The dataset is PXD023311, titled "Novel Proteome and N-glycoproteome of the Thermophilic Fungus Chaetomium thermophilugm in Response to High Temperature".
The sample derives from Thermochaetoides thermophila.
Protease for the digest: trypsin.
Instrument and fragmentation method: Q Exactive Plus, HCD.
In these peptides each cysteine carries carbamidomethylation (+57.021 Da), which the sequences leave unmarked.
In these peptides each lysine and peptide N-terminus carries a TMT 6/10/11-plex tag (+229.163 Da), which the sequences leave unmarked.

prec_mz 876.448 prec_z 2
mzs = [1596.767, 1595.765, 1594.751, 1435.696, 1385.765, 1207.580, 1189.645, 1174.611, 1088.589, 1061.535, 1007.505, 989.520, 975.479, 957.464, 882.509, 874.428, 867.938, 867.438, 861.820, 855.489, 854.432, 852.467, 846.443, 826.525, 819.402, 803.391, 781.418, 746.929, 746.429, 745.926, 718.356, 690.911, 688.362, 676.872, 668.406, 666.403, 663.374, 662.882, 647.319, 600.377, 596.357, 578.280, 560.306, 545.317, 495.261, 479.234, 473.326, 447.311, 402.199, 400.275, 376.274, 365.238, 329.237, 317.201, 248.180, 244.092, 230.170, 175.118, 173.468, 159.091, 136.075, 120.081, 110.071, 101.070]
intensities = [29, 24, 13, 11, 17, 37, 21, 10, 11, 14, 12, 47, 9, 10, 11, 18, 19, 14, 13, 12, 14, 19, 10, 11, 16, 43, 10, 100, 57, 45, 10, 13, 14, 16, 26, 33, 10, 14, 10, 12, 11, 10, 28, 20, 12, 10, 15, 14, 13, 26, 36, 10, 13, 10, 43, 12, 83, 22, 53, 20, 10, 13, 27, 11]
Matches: {"STCLTNTAEWLAR": 0.99}
Theoretical neutral mass: 1750.8875 Da
Matched intensity: 22%
Backbone bonds with an ion: 7 of 12
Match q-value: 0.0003
Protein: LAA1-like C-terminal TPR repeats domain-containing protein (CTHT_0027080, G0S6W2)
Taxon: Chaetomium thermophilum
Stretches of unproven order: T2-C3, T5-N6, A8-E9, W10-A12
Peak annotations: {"159.091": "imm W", "175.118": "y1", "230.170": "tag ion", "317.201": "b1", "545.317": "y4", "578.280": "b3", "718.356": "y12 2+", "846.443": "y7", "867.438": "precursor-H2O 2+", "867.938": "precursor-NH3 2+", "1007.505": "b7", "1061.535": "y9", "1174.611": "y10", "1207.580": "b9", "1435.696": "y12"}